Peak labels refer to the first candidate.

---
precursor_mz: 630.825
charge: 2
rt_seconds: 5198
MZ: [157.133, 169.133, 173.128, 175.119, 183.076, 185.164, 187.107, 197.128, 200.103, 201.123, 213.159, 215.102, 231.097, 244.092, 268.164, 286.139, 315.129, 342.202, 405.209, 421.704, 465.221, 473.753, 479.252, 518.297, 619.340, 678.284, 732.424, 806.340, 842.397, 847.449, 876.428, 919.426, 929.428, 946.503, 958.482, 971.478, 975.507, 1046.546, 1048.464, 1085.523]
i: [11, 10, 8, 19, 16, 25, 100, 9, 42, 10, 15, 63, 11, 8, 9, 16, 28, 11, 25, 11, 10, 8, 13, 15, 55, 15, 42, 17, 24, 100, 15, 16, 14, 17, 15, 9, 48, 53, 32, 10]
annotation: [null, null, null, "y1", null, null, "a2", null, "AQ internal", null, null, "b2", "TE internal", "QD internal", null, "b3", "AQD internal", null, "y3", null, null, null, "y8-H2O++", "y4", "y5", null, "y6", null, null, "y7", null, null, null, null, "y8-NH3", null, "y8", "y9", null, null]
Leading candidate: DVAQDITITER
Estimated confidence: 99%
Formula: C52H89N15O21
Calculated monoisotopic mass: 1259.6357 Da
Bonds covered: 8 of 10
Observed mass: 1259.635 Da
Specificity: one end was not made by the enzyme
Order taken from the database: D1-V2, T9-E10

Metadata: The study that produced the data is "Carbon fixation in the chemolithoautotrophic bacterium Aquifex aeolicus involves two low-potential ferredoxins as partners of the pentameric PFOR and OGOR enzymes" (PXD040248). Derived from Aquifex aeolicus. Sample conditions: strain: VF5; material: cells; medium: SME mineral medium with thiosulfate under H2/CO2; time: late exponential phase; extract: total protein extract (5% SDS), S-Trap digestion. Digest: trypsin. The instrument in this experiment was Q Exactive; ions were fragmented by HCD.